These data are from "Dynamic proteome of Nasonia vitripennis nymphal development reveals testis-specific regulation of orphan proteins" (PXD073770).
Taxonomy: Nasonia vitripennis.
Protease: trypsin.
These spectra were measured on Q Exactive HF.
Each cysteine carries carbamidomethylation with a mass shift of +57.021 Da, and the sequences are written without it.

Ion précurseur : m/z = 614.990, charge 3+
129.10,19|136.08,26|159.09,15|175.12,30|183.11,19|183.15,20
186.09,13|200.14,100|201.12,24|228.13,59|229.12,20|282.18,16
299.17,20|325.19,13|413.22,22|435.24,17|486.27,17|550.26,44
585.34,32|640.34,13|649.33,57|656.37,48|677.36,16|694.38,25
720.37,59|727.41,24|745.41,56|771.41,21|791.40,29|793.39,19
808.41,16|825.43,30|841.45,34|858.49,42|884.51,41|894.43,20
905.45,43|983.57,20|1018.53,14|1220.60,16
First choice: NIANPIAMLNAAVDM(+15.99)LR (almost certain)
Share of listed intensity explained: 69%; Backbone bonds with an ion: 13 of 16; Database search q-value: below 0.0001; Protein: Isopropylmalate dehydrogenase-like domain-containing protein (100115918, A0A7M7G1W7); Residues: 320-336; Protein's organism: Nasonia vitripennis; Stretches of unproven order: N1-I2, P5-I6, M15-L16
Assignments:
  175.12 y1+
  186.09 AN internal
  200.14 a2+
  228.13 b2+
  282.18 PIA internal
  299.17 b3+
  325.19 NPI internal
  413.22 b4+
  435.24 y3+
  486.27 y4-CH4SO+
  550.26 y4+
  585.34 y5-CH4SO+
  640.34 PIAMLN internal
  649.33 y5+
  656.37 y6-CH4SO+
  677.36 b7-NH3+
  694.38 b7+
  720.37 y6+
  727.41 y7-CH4SO+
  791.40 y7+
  808.41 y15++
  825.43 b8+
  841.45 y8-CH4SO+
  905.45 y8+
  1018.53 y9+
  1220.60 y11+
Probably mixed in: LTLKAEDLVLGDVVEVK, charge 3, m/z 614.36; its peaks: y7+ 745.41, y8+ 858.49, b8+ 884.51, b9+ 983.57